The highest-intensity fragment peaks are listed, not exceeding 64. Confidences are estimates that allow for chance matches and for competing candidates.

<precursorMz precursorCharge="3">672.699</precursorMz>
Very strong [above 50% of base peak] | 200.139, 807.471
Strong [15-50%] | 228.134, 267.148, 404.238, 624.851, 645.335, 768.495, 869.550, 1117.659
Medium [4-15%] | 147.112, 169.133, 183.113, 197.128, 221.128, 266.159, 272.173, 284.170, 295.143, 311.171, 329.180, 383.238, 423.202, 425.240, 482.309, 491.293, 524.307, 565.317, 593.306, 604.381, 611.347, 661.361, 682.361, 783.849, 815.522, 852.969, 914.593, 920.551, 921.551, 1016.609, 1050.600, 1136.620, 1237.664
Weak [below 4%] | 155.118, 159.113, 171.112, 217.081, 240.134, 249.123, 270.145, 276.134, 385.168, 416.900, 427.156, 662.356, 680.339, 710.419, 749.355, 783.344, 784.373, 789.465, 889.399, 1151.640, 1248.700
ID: FFQGISVTSEIPVEVVHK
Confidence: high, 99%
Modifications: none
Elemental formula: C94H146N22O27
Cleavages seen: 14 of 17
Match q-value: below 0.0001
Source protein: BOS complex subunit NCLN (NEZAVI_LOCUS4537, A0A9P0EAN7)
Neutral mass: 2015.075 Da
Residues whose order the peaks leave open: G4-I5, S9-E10
Annotated peaks:
y1 +K 147.112
y2 +H 284.170
y3 +V 383.238
y4 +V 482.309
y5 +E 611.347
y6 +V 710.419
y7 +P 807.471
y7(2+) 404.238
y8 +I 920.551
y10 +SE 1136.620
y11 +T 1237.664
b2 +FF 295.143
b3 +Q 423.202
b5 +GI 593.306
b6 +S 680.339
y2-18 266.159
y7-18 789.465
y16-17(2+) 852.969
a2 267.148
internal PVEV 425.240
internal PVEVV 524.307
internal PVEVVH 661.361
y8 iso1 921.551

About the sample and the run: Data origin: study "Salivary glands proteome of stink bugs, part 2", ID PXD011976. The sample material stems from Nezara viridula. Sample conditions: material: salivary glands; sex and stage: mature female; extract: soluble protein extract, trypsin digest. Proteins were cut into peptides with trypsin. The mass spectrometer was Q Exactive Plus.